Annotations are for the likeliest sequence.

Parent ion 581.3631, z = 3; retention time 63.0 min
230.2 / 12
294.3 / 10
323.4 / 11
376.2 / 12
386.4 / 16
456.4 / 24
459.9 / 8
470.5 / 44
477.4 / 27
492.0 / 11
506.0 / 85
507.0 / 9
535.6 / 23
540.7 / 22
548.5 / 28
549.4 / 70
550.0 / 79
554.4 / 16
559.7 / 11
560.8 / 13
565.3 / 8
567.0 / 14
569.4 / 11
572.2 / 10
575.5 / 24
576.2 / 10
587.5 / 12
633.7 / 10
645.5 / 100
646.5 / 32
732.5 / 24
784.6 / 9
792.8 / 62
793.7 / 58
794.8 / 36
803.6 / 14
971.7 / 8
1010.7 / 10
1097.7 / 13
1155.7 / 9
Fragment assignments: 376.2 y1 +K[TMT6plex], 477.4 y2 +T, 548.5 y3 +A, 645.5 y4 +P, 323.4 y4^2+, 732.5 y5 +S, 803.6 y6 +A, 971.7 y8 +PA, 1155.7 y10 +PS, 587.5 b1 +[TMT6plex]-K[TMT6plex], 294.3 b1^2+, 386.4 b3^2+ +PS, 470.5 b5^2+ +PA, 1010.7 b6 +A, 506.0 b6^2+, 1097.7 b7 +S, 549.4 b7^2+, 633.7 b9^2+ +PA, 569.4 y10-H2O^2+, 575.5 precursor-H2O^3+, 646.5 y4 isotope
Leading candidate: [TMT6plex]-K[TMT6plex]PSPAASPATK[TMT6plex], probability 99%
Error: -1.8 ppm
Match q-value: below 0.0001
Source protein: MICAL-like protein 1 (MICALL1, Q8N3F8)
Protein positions: 638-648
Precursor neutral mass: 1741.067 Da
Order not fixed by the main ion series: P2-S3, P4-A5

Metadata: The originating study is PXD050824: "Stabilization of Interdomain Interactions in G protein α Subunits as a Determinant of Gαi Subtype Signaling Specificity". Sampled organism(s): Homo sapiens. The peptides result from digestion with trypsin. Fragmentation: CID; instrument: Orbitrap Fusion. Fragment masses are of low resolution, good to about 0.5 m/z.